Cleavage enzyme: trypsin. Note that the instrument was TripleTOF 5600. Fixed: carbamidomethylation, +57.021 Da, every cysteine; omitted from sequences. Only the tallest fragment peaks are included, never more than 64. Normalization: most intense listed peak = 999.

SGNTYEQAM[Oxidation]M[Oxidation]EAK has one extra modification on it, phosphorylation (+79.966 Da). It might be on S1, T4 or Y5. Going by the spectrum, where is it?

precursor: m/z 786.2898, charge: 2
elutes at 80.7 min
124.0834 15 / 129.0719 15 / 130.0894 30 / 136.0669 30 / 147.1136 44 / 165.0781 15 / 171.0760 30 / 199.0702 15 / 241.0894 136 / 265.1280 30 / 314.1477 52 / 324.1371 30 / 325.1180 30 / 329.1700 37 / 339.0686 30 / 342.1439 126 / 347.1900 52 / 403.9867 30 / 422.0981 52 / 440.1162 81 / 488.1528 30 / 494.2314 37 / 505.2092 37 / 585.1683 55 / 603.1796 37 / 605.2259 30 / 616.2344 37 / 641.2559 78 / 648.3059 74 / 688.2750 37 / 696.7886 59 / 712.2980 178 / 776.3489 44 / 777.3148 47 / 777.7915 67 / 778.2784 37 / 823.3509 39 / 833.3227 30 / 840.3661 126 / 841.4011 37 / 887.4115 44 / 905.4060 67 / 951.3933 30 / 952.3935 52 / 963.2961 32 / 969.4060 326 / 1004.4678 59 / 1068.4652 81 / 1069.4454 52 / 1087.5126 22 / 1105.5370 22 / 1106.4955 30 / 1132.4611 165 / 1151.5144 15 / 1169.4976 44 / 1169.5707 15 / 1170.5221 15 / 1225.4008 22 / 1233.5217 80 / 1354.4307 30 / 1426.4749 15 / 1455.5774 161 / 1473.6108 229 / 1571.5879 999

The ion evidence from b3 at 339.0686 and y10 at 1233.5217 matches a modified S1 and not a modification on T4. The modification must be on S1, not on Y5, to fit b4 at 440.1162, y9 at 1132.4611 and y10 at 1233.5217. The modification sits at S1, so the peptide is S[Phospho]GNTYEQAM[Oxidation]M[Oxidation]EAK.

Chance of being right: 0.99
What each peak is: 147.1136 is y1 | 347.1900 is y3 | 494.2314 is y4 | 641.2559 is y5 | 712.2980 is y6 | 840.3661 is y7 | 969.4060 is y8 | 1132.4611 is y9 | 1233.5217 is y10 | 339.0686 is b3 | 440.1162 is b4 | 603.1796 is b5 | 1225.4008 is b10 | 1354.4307 is b11 | 905.4060 is y8-CH4SO | 951.3933 is y8-H2O | 952.3935 is y8-NH3 | 1068.4652 is y9-CH4SO | 241.0894 is b3-H3PO4 | 342.1439 is b4-H3PO4 | 505.2092 is b5-H3PO4 | 585.1683 is b5-H2O | 777.7915 is p-NH3²⁺